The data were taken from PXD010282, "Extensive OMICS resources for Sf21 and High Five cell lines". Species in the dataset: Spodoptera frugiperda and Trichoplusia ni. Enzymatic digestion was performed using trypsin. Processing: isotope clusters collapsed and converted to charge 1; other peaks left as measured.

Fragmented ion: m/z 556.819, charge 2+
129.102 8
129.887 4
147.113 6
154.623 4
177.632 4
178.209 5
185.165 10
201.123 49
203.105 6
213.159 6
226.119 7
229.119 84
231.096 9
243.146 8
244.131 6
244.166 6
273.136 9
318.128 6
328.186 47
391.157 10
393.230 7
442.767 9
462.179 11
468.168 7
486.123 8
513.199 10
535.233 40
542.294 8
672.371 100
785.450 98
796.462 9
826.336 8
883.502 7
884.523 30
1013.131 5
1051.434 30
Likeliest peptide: DLVIGENKPK [near certain]
Monoisotopic mass: 1111.6237 Da; Explained intensity: 69%; Bonds covered: 5 of 9; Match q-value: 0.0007; Organism: Trichoplusia ni; Order not shown by the fragments: D1-L2, G5-K8
Assigned peaks:
147.113 y1
244.166 y2
672.371 y6
785.450 y7
393.230 y7(2+)
884.523 y8
442.767 y8(2+)
229.119 b2
328.186 b3
129.102 y1-H2O
201.123 a2
185.165 int LV-CO
213.159 int LV
243.146 int NK